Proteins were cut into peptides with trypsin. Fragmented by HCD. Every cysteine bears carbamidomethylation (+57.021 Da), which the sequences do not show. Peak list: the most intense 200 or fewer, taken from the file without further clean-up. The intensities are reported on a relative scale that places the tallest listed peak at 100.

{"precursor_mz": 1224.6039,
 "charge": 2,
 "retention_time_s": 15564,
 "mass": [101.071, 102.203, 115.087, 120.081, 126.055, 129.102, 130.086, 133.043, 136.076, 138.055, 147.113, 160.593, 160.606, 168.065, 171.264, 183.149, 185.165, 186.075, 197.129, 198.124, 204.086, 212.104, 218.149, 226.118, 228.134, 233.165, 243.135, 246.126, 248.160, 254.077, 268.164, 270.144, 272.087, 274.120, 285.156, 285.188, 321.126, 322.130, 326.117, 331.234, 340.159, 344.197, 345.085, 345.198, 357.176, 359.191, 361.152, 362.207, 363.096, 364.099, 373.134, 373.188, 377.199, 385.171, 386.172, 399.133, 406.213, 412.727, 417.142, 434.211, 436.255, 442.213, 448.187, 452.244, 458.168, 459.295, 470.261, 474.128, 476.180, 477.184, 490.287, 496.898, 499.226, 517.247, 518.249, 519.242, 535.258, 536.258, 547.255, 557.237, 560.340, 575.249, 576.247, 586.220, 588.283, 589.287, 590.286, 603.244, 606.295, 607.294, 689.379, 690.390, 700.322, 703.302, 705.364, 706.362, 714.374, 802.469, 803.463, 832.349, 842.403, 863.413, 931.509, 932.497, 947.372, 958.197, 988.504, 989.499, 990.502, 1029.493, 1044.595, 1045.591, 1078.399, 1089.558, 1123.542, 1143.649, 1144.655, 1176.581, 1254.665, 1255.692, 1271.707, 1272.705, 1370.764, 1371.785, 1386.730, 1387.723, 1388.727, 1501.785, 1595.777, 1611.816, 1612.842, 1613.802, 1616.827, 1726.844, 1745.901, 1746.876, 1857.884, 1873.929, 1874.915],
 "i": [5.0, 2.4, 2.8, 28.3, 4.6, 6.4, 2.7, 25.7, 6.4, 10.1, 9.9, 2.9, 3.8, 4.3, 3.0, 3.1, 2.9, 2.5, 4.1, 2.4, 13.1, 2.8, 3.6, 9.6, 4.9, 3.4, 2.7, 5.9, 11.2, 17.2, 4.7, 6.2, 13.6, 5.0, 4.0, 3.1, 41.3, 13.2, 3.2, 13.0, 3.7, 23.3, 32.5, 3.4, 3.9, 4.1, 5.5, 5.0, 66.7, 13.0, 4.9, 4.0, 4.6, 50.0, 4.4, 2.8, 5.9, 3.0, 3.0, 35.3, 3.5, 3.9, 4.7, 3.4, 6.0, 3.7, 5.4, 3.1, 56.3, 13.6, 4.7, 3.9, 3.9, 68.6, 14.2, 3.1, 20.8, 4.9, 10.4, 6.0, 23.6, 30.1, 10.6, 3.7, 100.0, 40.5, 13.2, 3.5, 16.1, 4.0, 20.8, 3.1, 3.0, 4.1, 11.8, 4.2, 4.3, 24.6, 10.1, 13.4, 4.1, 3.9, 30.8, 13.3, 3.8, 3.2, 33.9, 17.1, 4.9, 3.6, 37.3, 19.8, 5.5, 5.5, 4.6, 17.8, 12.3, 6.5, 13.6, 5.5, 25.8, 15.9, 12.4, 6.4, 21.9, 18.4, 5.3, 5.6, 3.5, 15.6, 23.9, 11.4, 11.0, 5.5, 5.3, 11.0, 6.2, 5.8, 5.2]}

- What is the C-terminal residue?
  Lysine, K.

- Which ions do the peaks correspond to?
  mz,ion
101.071,imm Q
129.102,y1-H2O
130.086,y1-NH3
133.043,imm C(cam)
147.113,y1
218.149,y2
331.234,y3
345.085,b3-H2O
357.176,internal-VQE
361.152,internal-SCL
363.096,b3
364.099,b3 iso1
373.134,internal-QED
373.188,internal-CLV
448.187,a4
458.168,b4-H2O
459.295,y4
470.261,internal-LVQE
476.180,b4
477.184,b4 iso1
547.255,a5
557.237,b5-H2O
560.340,y5
575.249,b5
576.247,b5 iso1
689.379,y6
703.302,b6
802.469,y7
832.349,b7
931.509,y8
947.372,b8
1044.595,y9
1045.591,y9 iso1
1078.399,b9
1143.649,y10
1144.655,y10 iso1
1271.707,y11
1272.705,y11 iso1
1370.764,y12
1616.827,y14
1745.901,y15
1873.929,y16

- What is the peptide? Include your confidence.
  DSCLVQEDMVQVLELETQLAK
Confidence: 99%